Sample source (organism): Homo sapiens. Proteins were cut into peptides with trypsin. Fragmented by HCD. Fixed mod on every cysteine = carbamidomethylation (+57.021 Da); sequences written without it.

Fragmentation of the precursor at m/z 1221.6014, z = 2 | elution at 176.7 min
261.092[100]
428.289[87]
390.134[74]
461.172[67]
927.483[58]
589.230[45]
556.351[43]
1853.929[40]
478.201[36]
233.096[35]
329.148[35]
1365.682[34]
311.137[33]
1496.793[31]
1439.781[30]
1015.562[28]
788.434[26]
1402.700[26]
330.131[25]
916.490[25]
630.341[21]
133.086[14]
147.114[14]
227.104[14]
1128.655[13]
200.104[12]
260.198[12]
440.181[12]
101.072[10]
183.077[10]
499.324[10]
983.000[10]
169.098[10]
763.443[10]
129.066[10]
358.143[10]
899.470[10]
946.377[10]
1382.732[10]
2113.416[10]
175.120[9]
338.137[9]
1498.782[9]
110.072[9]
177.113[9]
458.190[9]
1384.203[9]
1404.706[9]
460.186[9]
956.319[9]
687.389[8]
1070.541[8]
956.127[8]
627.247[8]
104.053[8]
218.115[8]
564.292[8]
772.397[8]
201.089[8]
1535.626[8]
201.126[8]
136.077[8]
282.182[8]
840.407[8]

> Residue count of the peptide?
Length: 23 residues.

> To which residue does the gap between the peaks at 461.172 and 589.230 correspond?
Measured gap 128.058 versus residue mass 128.059: a match to glutamine (Q).

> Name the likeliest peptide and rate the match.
{"MEEAQPEMGPDVLVQTMGAPALK": "99%"}

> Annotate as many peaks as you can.
* 101.072 = immonium Q
* 104.053 = immonium M
* 129.066 = internal GA
* 147.114 = y1
* 169.098 = internal AP
* 183.077 = internal EA-H2O
* 200.104 = internal AQ
* 201.089 = internal EA
* 227.104 = internal PE
* 233.096 = a2
* 260.198 = y2
* 261.092 = b2
* 282.182 = internal PAL
* 311.137 = internal EAQ-H2O
* 329.148 = internal EAQ
* 330.131 = internal EEA
* 358.143 = internal PEM
* 390.134 = b3
* 428.289 = y4
* 458.190 = internal EEAQ
* 461.172 = b4
* 499.324 = y5
* 556.351 = y6
* 589.230 = b5
* 627.247 = internal PEMGPD
* 687.389 = y7
* 788.434 = y8
* 899.470 = y9-NH3
* 916.490 = y9
* 927.483 = y18++
* 946.377 = b8
* 983.000 = y19-NH3++
* 1015.562 = y10
* 1128.655 = y11
* 1439.781 = y14

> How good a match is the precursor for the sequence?
Calculated m/z 1221.5893 implies an error of +9.9 ppm.

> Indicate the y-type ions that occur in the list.
y1, y2, y4, y5, y6, y7, y8, y9, y10, y11, y14 and y18.

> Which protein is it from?
Kinesin-like protein KIF13B (KIF13B, Q9NQT8), residues 1505 to 1527.